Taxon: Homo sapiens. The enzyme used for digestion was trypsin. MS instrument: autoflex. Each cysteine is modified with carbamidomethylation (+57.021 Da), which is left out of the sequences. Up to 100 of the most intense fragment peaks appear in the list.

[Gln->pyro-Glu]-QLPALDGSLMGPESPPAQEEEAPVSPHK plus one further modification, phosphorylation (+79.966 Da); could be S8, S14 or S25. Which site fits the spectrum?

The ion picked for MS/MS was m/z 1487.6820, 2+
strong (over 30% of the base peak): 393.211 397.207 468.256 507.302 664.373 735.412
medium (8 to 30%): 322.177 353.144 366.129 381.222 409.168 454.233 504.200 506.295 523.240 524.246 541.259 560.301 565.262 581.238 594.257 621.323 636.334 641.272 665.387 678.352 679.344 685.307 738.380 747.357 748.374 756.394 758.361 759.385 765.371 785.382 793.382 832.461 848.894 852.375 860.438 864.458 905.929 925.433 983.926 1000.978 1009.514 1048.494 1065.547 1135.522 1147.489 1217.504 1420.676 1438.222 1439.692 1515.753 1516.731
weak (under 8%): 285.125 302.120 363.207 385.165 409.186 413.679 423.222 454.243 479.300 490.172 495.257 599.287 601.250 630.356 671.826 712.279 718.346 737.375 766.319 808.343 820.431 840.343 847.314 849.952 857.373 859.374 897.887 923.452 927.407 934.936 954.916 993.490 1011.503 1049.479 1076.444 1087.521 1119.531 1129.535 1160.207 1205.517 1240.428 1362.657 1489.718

Ion(s) b8 at 765.371, y17^2 at 954.916 and b10 at 1009.514: match for S14, no match for S8. Checked against y4 at 468.256, y6 at 664.373 and y7 at 735.412: S14 fits, no fit for S25. site: S14 | peptide: [Gln->pyro-Glu]-QLPALDGSLMGPES[Phospho]PPAQEEEAPVSPHK.

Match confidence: near certain
Peak assignments: 322.177 b3 | 381.222 y3 | 393.211 b4 | 397.207 internal PALD | 468.256 y4 | 506.295 b5 | 541.259 internal PALDGS | 621.323 b6 | 664.373 y6 | 678.352 b7 | 735.412 y7 | 737.375 a8 | 747.357 b8-18 | 758.361 y14^2 | 765.371 b8 | 860.438 b9-18 | 864.458 y8 | 897.887 y16-17^2 | 905.929 y17-98^2 | 954.916 y17^2 | 993.490 y9 | 1009.514 b10 | 1048.494 b11-18 | 1049.479 b11-17 | 1515.753 y14